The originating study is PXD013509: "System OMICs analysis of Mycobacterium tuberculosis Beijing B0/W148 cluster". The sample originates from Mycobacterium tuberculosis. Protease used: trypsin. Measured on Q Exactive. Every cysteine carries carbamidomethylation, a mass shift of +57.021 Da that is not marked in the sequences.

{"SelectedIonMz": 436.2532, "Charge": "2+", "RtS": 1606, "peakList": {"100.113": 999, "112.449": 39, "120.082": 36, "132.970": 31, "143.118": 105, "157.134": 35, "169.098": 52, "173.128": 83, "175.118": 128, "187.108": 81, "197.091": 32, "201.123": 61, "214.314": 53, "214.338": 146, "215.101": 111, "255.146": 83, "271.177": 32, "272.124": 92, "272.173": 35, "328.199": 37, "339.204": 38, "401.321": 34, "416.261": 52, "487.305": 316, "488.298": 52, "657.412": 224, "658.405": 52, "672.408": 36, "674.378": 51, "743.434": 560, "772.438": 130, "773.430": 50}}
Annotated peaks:
175.118  y1 +R
416.261  y4 +AGL
487.305  y5 +A
657.412  y7 +GI
772.438  y8 +D
215.101  b2 +VD
272.124  b3 +G
271.177  y2-17
328.199  y3-17
197.091  b2-18
187.108  a2
Peptide call: VDGIAAGLR (confidence 0.99)
Mods: none; Chemical formula: C37H66N12O12; Precursor error: -0.5 ppm; Share of listed intensity explained: 32%; Backbone bonds with an ion: 6 of 8; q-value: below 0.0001; Protein: Gamma-glutamyl phosphate reductase (proA, P9WHV1); Order not fixed by the main ion series: A6-L8